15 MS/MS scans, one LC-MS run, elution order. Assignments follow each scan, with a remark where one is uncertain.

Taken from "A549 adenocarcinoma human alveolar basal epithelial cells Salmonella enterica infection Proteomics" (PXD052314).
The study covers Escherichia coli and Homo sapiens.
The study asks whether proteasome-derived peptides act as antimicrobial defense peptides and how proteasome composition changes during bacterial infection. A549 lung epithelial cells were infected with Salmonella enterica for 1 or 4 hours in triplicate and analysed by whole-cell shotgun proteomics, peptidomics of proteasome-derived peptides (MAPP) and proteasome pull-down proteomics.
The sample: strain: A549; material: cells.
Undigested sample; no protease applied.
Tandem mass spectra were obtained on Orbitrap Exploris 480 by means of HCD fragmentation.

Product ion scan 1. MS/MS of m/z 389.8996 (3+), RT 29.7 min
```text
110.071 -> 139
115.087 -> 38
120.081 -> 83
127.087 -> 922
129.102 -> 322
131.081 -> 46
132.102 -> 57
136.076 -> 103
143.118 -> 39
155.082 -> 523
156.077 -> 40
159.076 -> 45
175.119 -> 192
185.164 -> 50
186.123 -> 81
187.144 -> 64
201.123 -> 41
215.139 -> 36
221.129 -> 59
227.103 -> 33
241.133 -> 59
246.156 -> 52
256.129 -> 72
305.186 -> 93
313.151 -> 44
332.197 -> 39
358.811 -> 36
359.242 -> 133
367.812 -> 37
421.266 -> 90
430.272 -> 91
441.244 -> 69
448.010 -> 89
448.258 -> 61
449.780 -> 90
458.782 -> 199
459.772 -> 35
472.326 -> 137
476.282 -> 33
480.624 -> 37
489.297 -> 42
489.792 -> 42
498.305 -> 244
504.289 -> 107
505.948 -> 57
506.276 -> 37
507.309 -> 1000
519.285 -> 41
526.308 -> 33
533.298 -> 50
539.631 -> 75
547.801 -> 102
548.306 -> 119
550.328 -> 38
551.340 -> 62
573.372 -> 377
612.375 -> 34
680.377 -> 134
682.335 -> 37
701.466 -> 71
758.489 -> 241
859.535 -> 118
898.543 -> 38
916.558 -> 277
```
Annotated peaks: a2 = 127.087, int. GT-CO = 131.081, b2 = 155.082, int. GT = 159.076, y1 = 175.119, int. GK = 186.123, int. TL-CO = 187.144, int. TL = 215.139, y2 = 246.156, int. PGT = 256.129, int. PGTG = 313.151, y3 = 359.242, y8-H2O++ = 421.266, y8++ = 430.272, int. PGTGK = 441.244, y9-H2O++ = 449.780, y9++ = 458.782, y4 = 472.326, y10-H2O++ = 498.305, y10++ = 507.309, y5 = 573.372, y6 = 701.466, y7 = 758.489, y8 = 859.535, y9-H2O = 898.543, y9 = 916.558
Proposed peptide: GPPGTGKTLLAR
Probability: 50%
Other contenders: GPPGTGKTLIAR (prob. 50%)
I/L variants: identical fragment masses.

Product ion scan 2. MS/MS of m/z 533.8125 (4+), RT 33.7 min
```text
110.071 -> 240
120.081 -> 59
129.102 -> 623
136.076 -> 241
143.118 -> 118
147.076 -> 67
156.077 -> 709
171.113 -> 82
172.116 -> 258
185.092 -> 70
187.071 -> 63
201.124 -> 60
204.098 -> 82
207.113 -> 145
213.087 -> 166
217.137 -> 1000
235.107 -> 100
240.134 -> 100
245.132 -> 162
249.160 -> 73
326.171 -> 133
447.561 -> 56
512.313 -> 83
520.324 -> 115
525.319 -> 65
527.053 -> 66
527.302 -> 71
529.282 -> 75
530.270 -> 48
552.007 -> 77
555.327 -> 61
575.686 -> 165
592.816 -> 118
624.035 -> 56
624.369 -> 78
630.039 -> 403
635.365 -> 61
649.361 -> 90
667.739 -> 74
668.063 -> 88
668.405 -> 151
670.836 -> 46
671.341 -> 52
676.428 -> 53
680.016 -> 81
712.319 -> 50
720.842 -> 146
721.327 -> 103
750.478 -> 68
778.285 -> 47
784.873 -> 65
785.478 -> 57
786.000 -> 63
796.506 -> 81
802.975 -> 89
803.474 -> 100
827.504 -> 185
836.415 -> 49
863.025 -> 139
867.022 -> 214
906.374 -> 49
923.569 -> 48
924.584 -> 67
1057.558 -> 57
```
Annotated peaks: immonium H = 110.071, immonium Y = 136.076, int. GI-CO = 143.118, y1 = 156.077, int. GI = 171.113, int. DA = 187.071, int. YA-CO = 207.113, a2 = 217.137, int. YA = 235.107, b2 = 245.132, y15+++ = 552.007, y5 = 555.327, y16+++ = 575.686, y17+++ = 630.039, y18+++ = 667.739, y6 = 668.405, y12++ = 676.428, y7 = 796.506, y15++ = 827.504, y16++ = 863.025
Proposed peptide: MIYASSKDAIKKKLTGIKH
Probability: 99%
Other contenders: none found
Protein: Cofilin-1 (CFL1, P23528)
Species: Homo sapiens
Order taken from the database: S5-K7, D8-K12, T15-K18

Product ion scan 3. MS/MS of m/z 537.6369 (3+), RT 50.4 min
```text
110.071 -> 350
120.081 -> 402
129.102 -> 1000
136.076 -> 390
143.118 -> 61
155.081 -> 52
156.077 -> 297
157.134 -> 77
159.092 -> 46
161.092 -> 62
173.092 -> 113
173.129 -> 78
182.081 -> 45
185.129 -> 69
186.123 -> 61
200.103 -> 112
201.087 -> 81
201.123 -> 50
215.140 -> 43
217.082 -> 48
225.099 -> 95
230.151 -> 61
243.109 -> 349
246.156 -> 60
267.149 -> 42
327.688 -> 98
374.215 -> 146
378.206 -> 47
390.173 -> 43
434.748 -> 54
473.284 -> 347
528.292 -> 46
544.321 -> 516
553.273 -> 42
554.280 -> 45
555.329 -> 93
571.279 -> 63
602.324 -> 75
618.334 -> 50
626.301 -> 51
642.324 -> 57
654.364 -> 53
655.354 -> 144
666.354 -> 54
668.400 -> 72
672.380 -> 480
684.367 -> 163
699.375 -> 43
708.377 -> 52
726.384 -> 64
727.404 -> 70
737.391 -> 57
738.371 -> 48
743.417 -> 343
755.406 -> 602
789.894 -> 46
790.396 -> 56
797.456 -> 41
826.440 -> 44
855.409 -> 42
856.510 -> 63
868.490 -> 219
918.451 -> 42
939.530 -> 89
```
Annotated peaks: int. AL-CO = 157.134, a2 = 173.092, int. AL = 185.129, int. GK = 186.123, int. AQ = 200.103, b2 = 201.087, y2 = 246.156, y3 = 374.215, b9++ = 378.206, b10++ = 434.748, y4 = 473.284, y5 = 544.321, b7-H2O = 553.273, b7 = 571.279, y6-NH3 = 655.354, b8-H2O = 666.354, y6 = 672.380, b8 = 684.367, y7-NH3 = 726.384, b9-H2O = 737.391, y7 = 743.417, b9 = 755.406, b10 = 868.490, b11 = 939.530
Proposed peptide: AEGGKGALALAQAVQRA
Probability: 99%
Other contenders: none found
Protein: C-1-tetrahydrofolate synthase, cytoplasmic (MTHFD1, P11586)
Species: Homo sapiens
Order taken from the database: A1-E2, G3-A7, R16-A17

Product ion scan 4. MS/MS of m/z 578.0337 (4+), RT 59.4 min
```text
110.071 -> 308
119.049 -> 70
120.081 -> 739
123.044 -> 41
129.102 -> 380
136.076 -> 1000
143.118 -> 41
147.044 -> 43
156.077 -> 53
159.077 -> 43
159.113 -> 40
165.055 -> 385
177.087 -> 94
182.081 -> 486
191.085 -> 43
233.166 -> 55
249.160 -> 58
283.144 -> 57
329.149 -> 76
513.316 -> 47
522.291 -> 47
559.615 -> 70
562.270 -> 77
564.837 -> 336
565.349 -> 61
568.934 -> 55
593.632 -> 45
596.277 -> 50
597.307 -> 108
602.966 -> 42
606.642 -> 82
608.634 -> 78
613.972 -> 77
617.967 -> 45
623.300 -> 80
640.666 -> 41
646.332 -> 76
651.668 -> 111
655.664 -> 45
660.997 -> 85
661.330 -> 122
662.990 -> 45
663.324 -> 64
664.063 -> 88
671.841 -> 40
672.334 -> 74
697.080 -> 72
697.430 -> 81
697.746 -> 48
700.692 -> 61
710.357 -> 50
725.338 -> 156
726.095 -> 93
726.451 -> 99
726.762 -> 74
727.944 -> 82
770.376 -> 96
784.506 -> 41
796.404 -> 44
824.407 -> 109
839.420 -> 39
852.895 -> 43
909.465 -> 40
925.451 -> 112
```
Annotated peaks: immonium H = 110.071, immonium F = 120.081, immonium Y = 136.076, y1 = 182.081, y2 = 329.149, b5 = 562.270, b10++ = 596.277, b15+++ = 606.642, b16+++ = 660.997, b16+++ iso1 = 661.330, b6 = 725.338, b13-H2O++ = 770.376, b7 = 824.407, b15++ = 909.465, b8 = 925.451
Proposed peptide: RNFGSYVTHETKHFIYFY
Probability: 90%
Other contenders: none found
Order taken from the database: R1-S5, H9-E10, T11-I15

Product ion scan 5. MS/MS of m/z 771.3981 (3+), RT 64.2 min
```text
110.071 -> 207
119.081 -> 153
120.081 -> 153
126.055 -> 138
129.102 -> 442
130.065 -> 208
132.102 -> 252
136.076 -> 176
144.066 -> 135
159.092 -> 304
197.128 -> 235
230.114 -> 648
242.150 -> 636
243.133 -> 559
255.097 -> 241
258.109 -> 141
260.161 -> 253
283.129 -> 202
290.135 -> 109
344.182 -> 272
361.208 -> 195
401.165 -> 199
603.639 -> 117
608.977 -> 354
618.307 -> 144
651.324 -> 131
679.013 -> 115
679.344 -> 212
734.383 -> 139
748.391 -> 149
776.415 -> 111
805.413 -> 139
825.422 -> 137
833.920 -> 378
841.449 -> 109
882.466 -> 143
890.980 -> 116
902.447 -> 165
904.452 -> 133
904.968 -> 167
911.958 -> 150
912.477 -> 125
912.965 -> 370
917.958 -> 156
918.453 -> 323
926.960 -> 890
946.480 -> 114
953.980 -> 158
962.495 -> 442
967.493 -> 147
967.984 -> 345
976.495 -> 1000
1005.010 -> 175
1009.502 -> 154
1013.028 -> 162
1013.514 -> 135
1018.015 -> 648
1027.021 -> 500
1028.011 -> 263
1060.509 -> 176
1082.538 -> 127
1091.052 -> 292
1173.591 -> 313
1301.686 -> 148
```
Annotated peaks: immonium H = 110.071, y1 = 132.102, b1 = 144.066, immonium W = 159.092, int. TQ = 230.114, y2-H2O = 242.150, y2-NH3 = 243.133, b2-H2O = 255.097, int. EQ = 258.109, y2 = 260.161, y3-NH3 = 344.182, y3 = 361.208, b3 = 401.165, b13++ = 748.391, b14++ = 805.413, b15++ = 833.920, b7 = 902.447, b16-H2O++ = 917.958, b16-NH3++ = 918.453, b16++ = 926.960, b17-H2O++ = 967.493, b17-NH3++ = 967.984, b17++ = 976.495, b18-H2O++ = 1018.015, b18++ = 1027.021, b9 = 1060.509, b19-NH3++ = 1082.538, b19++ = 1091.052, b10 = 1173.591, b11 = 1301.686
Proposed peptide: (ac)-TEQMTLRGTLKGHNGWVTQI
Probability: 99%
Other contenders: none found
Protein: Small ribosomal subunit protein RACK1 (RACK1, P63244)
Species: Homo sapiens
Order taken from the database: E2-Q3, M4-R7, G8-T9, G12-H13

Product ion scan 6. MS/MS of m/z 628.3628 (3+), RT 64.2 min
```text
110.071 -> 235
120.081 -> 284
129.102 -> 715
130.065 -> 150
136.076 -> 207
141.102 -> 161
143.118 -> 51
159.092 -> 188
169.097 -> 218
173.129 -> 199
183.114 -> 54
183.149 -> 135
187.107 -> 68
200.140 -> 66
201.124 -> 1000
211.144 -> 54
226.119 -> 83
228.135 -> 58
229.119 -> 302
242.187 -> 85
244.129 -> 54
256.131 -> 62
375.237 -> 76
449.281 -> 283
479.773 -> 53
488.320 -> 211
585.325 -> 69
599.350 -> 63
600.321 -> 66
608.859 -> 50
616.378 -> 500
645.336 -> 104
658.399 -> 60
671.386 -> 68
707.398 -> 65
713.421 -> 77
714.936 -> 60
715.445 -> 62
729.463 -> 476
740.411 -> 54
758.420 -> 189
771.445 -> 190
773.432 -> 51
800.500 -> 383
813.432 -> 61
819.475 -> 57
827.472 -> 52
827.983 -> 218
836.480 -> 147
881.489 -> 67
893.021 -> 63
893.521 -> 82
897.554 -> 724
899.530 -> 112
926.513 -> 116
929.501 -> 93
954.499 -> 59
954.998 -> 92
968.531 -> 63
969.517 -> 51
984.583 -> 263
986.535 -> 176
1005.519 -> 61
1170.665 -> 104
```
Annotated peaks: int. PA-CO = 141.102, immonium W = 159.092, int. PA = 169.097, a2 = 201.124, b2 = 229.119, int. LK = 242.187, int. KD = 244.129, int. SPA = 256.131, y3 = 375.237, y8++ = 449.281, y4 = 488.320, b5 = 585.325, y5-NH3 = 599.350, y5 = 616.378, y12++ = 707.398, b6 = 713.421, y6 = 729.463, y13++ = 771.445, y7 = 800.500, y14-NH3++ = 819.475, y14++ = 827.983, b7-H2O = 881.489, y8 = 897.554, y9 = 984.583, b8 = 986.535, y10 = 1170.665
Proposed peptide: DILKDKWSPALQIRTV
Probability: 99%
Other contenders: none found
Order taken from the database: D1-I2, R14-V16

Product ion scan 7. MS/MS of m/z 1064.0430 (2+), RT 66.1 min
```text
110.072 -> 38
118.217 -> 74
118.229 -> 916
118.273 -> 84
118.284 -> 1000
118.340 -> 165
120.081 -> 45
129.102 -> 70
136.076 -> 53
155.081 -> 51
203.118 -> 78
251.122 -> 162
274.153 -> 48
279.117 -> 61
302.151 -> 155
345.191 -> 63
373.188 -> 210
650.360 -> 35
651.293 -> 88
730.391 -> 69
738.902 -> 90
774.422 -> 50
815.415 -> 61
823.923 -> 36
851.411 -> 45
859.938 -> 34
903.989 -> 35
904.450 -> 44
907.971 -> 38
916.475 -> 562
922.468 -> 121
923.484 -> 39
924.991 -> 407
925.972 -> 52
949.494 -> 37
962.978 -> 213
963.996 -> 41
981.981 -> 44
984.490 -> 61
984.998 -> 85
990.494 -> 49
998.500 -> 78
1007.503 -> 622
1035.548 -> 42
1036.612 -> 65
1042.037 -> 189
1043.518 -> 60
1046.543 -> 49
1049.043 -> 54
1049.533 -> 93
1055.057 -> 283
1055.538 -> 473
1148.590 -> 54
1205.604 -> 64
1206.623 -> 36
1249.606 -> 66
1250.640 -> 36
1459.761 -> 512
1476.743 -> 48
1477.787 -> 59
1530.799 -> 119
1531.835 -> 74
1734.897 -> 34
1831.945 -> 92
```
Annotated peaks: immonium F = 120.081, immonium Y = 136.076, int. PG = 155.081, a2 = 251.122, b2 = 279.117, int. PGF = 302.151, int. TSR = 345.191, int. PGFA = 373.188, y5 = 650.360, b6 = 651.293, y13-NH3++ = 730.391, y13++ = 738.902, y14++ = 774.422, y8-H2O = 904.450, y17-NH3++ = 916.475, y8 = 922.468, y17++ = 924.991, b17++ = 962.978, y18-NH3++ = 981.981, y18++ = 990.494, b18++ = 998.500, b10 = 1049.533, precursor-H2O++ = 1055.057, precursor-NH3++ = 1055.538, y10-NH3 = 1148.590, b11 = 1205.604, y11-NH3 = 1249.606, y13-NH3 = 1459.761, y14-NH3 = 1530.799, y16-NH3 = 1734.897, y17-NH3 = 1831.945
Proposed peptide: FMPGFAPLTSRGSQQYRAL
Probability: 99%
Other contenders: none found
Order taken from the database: P3-F5, P7-S10, G12-Q14, Q15-R17

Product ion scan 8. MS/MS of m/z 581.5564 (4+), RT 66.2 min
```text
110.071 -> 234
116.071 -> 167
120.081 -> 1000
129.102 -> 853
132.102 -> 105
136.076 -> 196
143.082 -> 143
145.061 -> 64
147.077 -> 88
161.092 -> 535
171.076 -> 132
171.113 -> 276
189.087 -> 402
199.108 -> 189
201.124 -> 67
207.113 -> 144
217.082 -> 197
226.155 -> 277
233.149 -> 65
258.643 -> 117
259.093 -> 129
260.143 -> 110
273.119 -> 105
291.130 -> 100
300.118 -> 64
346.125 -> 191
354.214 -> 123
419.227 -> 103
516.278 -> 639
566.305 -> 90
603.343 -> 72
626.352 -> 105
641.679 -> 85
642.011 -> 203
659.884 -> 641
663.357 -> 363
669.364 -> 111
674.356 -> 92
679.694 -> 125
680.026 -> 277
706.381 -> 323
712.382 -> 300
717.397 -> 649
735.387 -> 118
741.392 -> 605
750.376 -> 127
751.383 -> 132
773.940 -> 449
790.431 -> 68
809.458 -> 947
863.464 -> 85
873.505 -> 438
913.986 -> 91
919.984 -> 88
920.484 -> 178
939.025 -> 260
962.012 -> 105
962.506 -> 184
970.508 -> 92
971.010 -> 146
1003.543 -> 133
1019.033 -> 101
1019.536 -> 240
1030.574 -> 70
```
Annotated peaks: y1 = 132.102, immonium Y = 136.076, a2 = 161.092, b2-H2O = 171.076, int. GL = 171.113, b2 = 189.087, int. SE = 217.082, y2 = 233.149, int. EE = 259.093, int. MK = 260.143, b3-H2O = 300.118, int. SEE = 346.125, y16+++ = 626.352, y11++ = 659.884, y17+++ = 669.364, y18+++ = 712.382, y12++ = 717.397, y19+++ = 741.392, y13++ = 773.940, y14++ = 809.458, y15++ = 873.505, y16++ = 939.025, y17++ = 1003.543
Proposed peptide: TSEEMKAIDGLNRNVRYLTL
Probability: 99%
Other contenders: none found
Order taken from the database: G10-L18

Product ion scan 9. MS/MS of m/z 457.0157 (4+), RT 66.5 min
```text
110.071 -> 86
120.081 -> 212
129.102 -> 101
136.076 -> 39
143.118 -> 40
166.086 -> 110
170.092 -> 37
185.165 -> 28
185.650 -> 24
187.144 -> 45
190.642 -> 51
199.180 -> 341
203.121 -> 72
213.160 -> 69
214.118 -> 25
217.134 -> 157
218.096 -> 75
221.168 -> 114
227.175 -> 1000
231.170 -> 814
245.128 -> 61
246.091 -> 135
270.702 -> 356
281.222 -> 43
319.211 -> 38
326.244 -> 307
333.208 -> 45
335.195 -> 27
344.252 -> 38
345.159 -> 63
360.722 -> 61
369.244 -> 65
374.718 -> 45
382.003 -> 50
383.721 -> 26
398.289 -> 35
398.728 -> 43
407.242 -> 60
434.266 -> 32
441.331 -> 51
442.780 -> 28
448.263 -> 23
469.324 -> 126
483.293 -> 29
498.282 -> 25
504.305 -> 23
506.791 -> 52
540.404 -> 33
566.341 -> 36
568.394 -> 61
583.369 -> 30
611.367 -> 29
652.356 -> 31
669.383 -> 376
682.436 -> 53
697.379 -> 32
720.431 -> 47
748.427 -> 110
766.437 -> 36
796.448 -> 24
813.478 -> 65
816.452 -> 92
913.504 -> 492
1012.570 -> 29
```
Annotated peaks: immonium H = 110.071, immonium F = 120.081, y1 = 166.086, b3-H2O++ = 190.642, b6-NH3++ = 333.208, y5++ = 335.195, int. VNM = 345.159, b3 = 398.289, b7-NH3++ = 398.728, b7++ = 407.242, a4 = 441.331, b8-NH3++ = 448.263, b4 = 469.324, int. PFPR = 498.282, int. PRLH = 504.305, y8++ = 506.791, b5 = 568.394, int. PFPRL = 611.367, y5-NH3 = 652.356, y5 = 669.383, b6 = 682.436, int. PFPRLH = 748.427, b7-NH3 = 796.448, b7 = 813.478, y6 = 816.452, y7 = 913.504, y8 = 1012.570
Proposed peptide: RKLAVNMVPFPRLHF
Probability: 99%
Other contenders: none found
Order taken from the database: R1-L3, P11-H14

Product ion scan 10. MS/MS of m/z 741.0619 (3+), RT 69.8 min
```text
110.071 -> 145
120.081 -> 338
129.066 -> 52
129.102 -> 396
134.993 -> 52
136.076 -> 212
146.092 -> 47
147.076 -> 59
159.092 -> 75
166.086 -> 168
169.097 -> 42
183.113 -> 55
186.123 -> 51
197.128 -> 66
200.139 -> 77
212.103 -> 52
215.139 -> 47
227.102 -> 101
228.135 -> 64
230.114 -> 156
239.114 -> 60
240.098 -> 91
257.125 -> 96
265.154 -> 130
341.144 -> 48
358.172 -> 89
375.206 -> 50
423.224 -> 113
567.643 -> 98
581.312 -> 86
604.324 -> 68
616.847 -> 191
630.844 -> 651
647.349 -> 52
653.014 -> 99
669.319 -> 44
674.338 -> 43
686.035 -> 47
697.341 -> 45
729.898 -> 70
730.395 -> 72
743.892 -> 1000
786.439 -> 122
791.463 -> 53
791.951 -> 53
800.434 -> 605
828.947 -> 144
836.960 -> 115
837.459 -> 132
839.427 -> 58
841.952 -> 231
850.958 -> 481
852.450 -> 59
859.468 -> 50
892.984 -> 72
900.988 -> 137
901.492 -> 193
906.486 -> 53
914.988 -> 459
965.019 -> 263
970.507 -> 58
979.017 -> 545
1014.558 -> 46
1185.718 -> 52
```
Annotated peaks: immonium F = 120.081, immonium Y = 136.076, y1 = 166.086, int. VP = 197.128, int. QV-CO = 200.139, int. TQ-H2O = 212.103, int. LT = 215.139, int. PE = 227.102, int. QV = 228.135, int. TQ = 230.114, int. QQ = 257.125, y2 = 265.154, int. TQQ = 358.172, b10++ = 581.312, b11++ = 630.844, b13++ = 743.892, b14++ = 800.434, b15-H2O++ = 841.952, b15++ = 850.958, b16++ = 914.988, b17-NH3++ = 970.507, b17++ = 979.017
Proposed peptide: RGSQQYRALTVPELTQQVF
Probability: 90%
Other contenders: none found
Protein: Tubulin beta chain (TUBB, P07437)
Species: Homo sapiens
Order taken from the database: R1-T10, P12-E13

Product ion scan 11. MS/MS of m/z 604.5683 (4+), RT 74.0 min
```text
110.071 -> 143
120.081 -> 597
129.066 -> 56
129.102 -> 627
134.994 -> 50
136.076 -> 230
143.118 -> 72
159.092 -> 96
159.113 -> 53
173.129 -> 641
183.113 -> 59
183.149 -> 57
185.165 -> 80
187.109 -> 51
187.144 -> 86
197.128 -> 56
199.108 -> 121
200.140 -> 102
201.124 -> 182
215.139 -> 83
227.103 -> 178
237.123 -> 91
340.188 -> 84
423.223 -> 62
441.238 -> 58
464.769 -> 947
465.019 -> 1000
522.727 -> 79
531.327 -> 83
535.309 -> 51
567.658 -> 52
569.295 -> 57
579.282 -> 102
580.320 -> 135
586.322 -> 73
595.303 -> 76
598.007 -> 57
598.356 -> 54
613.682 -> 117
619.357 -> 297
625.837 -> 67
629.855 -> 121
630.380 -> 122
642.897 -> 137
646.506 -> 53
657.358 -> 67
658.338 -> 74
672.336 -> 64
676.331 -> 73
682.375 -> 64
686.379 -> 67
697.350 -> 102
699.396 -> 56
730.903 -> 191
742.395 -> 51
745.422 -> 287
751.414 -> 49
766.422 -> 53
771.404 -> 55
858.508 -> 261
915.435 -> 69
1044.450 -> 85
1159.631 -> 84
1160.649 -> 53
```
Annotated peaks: immonium H = 110.071, b3-H2O++ = 120.081, immonium Y = 136.076, b2-NH3 = 183.113, b2 = 200.140, y4 = 531.327, b11++ = 579.282, y10++ = 580.320, y11++ = 629.855, b6 = 658.338, y6 = 745.422, y7 = 858.508, b9 = 915.435, y10 = 1159.631
Proposed peptide: AKGHYTEGAELVDSVLDVVRKE
Probability: 90%
Other contenders: none found
Order taken from the database: A1-K2, G3-T6, E7-A9, E10-L11, D13-V15, D17-V18, V19-E22

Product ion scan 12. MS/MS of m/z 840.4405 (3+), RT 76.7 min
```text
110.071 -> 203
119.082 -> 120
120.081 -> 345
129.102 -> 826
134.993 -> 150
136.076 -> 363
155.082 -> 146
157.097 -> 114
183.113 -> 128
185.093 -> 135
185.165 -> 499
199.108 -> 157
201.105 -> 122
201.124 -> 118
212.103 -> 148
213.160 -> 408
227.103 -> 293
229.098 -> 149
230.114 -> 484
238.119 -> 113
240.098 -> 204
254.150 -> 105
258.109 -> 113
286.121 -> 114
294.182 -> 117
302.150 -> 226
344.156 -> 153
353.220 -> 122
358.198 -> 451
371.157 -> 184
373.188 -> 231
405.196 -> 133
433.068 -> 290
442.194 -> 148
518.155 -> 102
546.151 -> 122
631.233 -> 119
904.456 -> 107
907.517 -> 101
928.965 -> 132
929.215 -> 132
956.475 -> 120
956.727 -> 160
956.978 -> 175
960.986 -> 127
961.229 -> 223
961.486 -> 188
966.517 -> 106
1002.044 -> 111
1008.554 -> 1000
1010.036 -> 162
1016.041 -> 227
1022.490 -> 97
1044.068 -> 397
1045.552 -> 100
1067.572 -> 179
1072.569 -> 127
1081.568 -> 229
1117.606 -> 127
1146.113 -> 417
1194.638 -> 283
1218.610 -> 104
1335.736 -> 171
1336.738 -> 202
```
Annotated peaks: immonium F = 120.081, immonium Y = 136.076, a2 = 201.105, b2 = 229.098, b3 = 286.121, int. PGF = 302.150, int. SQQ = 344.156, y3 = 358.198, int. PGFA = 373.188, y18++ = 1008.554, y19++ = 1044.068, b20-H2O++ = 1072.569, b20++ = 1081.568, y20++ = 1117.606, y21++ = 1146.113, y22++ = 1194.638
Proposed peptide: MPGFAPLTSRGSQQYRALTVPEL
Probability: 90%
Other contenders: none found
Order taken from the database: P6-V20, P21-L23

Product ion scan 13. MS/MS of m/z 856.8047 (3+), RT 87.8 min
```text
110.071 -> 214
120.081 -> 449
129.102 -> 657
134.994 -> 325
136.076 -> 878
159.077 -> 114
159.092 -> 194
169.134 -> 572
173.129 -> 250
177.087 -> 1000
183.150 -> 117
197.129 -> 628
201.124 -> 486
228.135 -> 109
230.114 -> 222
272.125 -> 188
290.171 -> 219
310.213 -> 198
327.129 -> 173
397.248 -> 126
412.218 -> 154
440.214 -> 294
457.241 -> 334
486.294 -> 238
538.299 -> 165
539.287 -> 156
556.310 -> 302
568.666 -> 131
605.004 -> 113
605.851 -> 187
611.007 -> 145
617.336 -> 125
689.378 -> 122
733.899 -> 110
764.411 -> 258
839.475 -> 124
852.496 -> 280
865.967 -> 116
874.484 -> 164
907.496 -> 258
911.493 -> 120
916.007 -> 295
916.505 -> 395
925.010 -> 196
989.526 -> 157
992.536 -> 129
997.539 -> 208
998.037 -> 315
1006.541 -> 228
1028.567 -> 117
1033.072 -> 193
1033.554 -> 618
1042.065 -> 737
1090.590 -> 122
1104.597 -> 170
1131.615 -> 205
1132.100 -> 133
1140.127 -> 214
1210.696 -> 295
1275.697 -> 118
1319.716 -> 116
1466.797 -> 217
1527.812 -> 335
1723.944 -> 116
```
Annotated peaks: immonium H = 110.071, immonium F = 120.081, immonium Y = 136.076, y2-H2O = 159.077, int. VP-CO = 169.134, int. IS-CO = 173.129, y2 = 177.087, int. VP = 197.129, int. IS = 201.124, int. NL = 228.135, b2 = 230.114, y3 = 290.171, int. LVP = 310.213, b3-NH3 = 327.129, int. PVIS = 397.248, b4-NH3 = 440.214, b4 = 457.241, y5 = 486.294, b5-H2O = 538.299, b5-NH3 = 539.287, b5 = 556.310, b12++ = 733.899, b15-NH3++ = 865.967, b15++ = 874.484, b16-H2O++ = 916.007, b16-NH3++ = 916.505, b16++ = 925.010, b17-H2O++ = 997.539, b17-NH3++ = 998.037, b17++ = 1006.541, b18-NH3++ = 1033.554, b18++ = 1042.065, b19++ = 1090.590, b20-NH3++ = 1131.615, b20++ = 1140.127, b11 = 1319.716, b12 = 1466.797
Proposed peptide: QTNLVPYPRIHFPLATYAPVISA
Probability: 99%
Other contenders: none found
Order taken from the database: Q1-T2, N3-L4, P6-H11, P13-A15, S22-A23

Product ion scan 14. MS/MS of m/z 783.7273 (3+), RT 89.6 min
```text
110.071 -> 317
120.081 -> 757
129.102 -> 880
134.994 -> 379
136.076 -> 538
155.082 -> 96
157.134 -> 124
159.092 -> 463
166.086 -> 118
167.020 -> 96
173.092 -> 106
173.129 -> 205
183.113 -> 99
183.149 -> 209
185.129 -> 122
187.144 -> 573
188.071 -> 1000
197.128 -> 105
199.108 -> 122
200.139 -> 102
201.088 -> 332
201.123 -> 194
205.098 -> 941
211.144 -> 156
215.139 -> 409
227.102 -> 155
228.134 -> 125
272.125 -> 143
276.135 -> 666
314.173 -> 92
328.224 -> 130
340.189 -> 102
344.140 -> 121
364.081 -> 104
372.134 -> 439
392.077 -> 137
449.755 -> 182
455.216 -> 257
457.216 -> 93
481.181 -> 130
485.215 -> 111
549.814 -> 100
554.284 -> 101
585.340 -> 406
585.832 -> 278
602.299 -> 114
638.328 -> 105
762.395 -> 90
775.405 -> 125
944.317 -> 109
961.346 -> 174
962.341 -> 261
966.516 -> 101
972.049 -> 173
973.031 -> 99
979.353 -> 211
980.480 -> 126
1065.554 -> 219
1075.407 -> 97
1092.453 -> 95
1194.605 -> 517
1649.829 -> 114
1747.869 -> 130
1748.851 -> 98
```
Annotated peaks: immonium Y = 136.076, a2 = 187.144, b2-H2O = 197.128, b2 = 215.139, b3 = 328.224, y6 = 602.299, b9 = 1065.554, b10 = 1194.605, b15 = 1747.869
Proposed peptide: TILMMGRYVEPIEDVPCGNIV
Probability: 90%
Other contenders: none found
Protein: Elongation factor 2 (EEF2, P13639)
Species: Homo sapiens
Order taken from the database: T1-I2, M4-V9, P11-V15, P16-V21

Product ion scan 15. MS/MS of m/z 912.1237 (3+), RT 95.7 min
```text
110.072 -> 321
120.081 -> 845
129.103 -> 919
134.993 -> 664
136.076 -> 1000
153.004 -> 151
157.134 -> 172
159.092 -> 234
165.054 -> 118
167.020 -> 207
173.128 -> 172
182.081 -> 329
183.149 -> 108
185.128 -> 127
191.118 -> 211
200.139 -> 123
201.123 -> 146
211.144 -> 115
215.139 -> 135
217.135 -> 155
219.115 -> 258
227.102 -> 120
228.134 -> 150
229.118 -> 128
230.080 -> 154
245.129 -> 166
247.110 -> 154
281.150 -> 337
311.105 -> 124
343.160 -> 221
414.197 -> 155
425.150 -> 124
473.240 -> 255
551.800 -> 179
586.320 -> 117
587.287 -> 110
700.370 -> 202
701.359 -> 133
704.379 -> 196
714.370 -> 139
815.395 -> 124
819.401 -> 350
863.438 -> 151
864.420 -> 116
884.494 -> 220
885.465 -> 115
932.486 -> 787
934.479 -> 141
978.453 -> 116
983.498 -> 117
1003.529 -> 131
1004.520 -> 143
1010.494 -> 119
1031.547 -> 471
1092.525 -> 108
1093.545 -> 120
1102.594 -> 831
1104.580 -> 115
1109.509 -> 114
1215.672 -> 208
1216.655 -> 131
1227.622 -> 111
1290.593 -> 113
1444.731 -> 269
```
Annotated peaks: immonium F = 120.081, immonium Y = 136.076, int. AI-CO = 157.134, y1 = 182.081, int. AI = 185.128, a2 = 191.118, int. IN-CO = 200.139, int. DI-CO = 201.123, int. PF-CO = 217.135, b2 = 219.115, int. IN = 228.134, int. DI = 229.118, int. PF = 245.129, int. M(ox)V = 247.110, y2 = 281.150, int. YM(ox) = 311.105, int. IND = 343.160, int. AIND = 414.197, int. NYM(ox) = 425.150, int. DPFI = 473.240, b11++ = 551.800, b6-H2O = 587.287, int. PFIDLN = 700.370, b7 = 704.379, b14-NH3++ = 714.370, b8 = 819.401, b9 = 932.486, b10 = 1031.547, b11 = 1102.594, b12 = 1215.672, b22++ = 1227.622, y10 = 1290.593, b14 = 1444.731
Proposed peptide: AFNSGKVDIVAINDPFIDLNYM(ox)VY
Probability: 90%
Other contenders: none found
Protein: Glyceraldehyde-3-phosphate dehydrogenase (GAPDH, P04406)
Species: Homo sapiens
Order taken from the database: A1-F2, N3-V7, N13-D14, P15-M22